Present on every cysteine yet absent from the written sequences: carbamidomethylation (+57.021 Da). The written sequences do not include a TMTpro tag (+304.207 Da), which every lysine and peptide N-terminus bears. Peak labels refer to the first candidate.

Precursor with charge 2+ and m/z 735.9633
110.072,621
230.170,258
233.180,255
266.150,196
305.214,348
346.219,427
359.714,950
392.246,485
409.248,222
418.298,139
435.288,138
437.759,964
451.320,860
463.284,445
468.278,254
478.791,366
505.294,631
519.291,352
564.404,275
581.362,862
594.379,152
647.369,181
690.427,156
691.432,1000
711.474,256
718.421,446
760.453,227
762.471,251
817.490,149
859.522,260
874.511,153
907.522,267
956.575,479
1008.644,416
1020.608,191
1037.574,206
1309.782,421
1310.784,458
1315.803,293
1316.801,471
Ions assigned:
intact tag	305.214
b1	392.246
a2	435.288
y1	451.320
b2	463.284
y2	564.404
b4	647.369
y3	711.474
b5	760.453
b6	907.522
y6	1008.644
b7	1020.608
Rank 1: SAPSLFLK - very strong
PTMs: only the fixed ones
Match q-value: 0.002
Protein: CCR4-NOT transcription complex subunit 10 (CNOT10, Q9H9A5)
Termini: one end was not made by the enzyme

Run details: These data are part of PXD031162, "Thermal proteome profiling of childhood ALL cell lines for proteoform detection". organism=Homo sapiens. The sample was digested using trypsin. Instrument: Q Exactive HF, HCD.